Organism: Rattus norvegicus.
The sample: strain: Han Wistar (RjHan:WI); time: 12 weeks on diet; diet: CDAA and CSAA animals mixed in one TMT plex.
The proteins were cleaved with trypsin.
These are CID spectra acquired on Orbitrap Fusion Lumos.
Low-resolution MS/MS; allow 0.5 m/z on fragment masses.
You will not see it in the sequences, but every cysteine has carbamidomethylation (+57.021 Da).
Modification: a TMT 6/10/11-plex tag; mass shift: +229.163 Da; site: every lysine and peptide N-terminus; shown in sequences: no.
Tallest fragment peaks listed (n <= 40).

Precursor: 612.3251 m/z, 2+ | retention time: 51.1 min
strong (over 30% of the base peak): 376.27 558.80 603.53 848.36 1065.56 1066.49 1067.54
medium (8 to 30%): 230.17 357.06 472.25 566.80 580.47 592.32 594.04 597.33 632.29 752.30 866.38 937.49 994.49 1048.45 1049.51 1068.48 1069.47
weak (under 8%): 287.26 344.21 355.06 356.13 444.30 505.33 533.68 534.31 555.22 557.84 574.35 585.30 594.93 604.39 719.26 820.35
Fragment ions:
* 287.26 = b1
* 344.21 = b2
* 376.27 = y1
* 444.30 = a3
* 472.25 = b3
* 505.33 = y2
* 574.35 = y3-H2O
* 592.32 = y3
* 603.53 = precursor-H2O²⁺
* 632.29 = b4
* 719.26 = b5
* 752.30 = y4
* 820.35 = a6
* 848.36 = b6
* 937.49 = y6
Shortlist:
1. GGQCSEK (prob. 0.99)
Modified residues: only the fixed ones | Error: -2.1 ppm | Bond coverage: 6 of 6 | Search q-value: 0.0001 | Protein: Complement factor properdin (Cfp, A0ABZ3NNK5) | Location: 132-138 | Species: Rattus norvegicus | Precursor neutral mass: 1222.636 Da | Order not fixed by the main ion series: none